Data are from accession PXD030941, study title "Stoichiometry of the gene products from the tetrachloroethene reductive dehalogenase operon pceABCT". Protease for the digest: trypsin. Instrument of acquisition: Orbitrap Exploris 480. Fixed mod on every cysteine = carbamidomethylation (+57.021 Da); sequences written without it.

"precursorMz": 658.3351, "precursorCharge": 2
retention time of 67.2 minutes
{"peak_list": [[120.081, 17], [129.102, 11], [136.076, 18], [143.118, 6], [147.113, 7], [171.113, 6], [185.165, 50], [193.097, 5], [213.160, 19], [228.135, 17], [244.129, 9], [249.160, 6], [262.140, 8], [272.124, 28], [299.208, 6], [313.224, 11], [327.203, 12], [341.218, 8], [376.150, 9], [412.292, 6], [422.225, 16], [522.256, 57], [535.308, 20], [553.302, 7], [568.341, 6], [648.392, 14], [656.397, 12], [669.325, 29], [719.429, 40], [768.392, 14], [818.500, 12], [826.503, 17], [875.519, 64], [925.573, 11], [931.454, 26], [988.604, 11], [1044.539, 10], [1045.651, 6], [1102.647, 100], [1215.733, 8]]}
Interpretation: DGVLYVFPYDK
Probability correct: 0.99
Elemental formula: C64H90N12O18
Precursor error: +4.6 ppm
Share of listed intensity explained: 33%
Bond coverage: 7 of 10
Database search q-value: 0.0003
Observed mass: 1314.656 Da
Ion assignments: 120.081 is immonium F | 129.102 is y1-H2O | 136.076 is immonium Y | 147.113 is y1 | 244.129 is a3 | 262.140 is y2 | 272.124 is b3 | 376.150 is int(PYD) | 522.256 is y4 | 669.325 is y5 | 768.392 is y6 | 931.454 is y7 | 1044.539 is y8
Apparently also in the isolation window: VLGGLGVAILSTSK/2 at m/z 657.91, with 213.160 is b2 | 327.203 is b4 | 422.225 is y4 | 535.308 is y5 | 648.392 is y6 | 719.429 is y7 | 818.500 is y8 | 875.519 is y9 | 988.604 is y10 | 1102.647 is y12 | 1215.733 is y13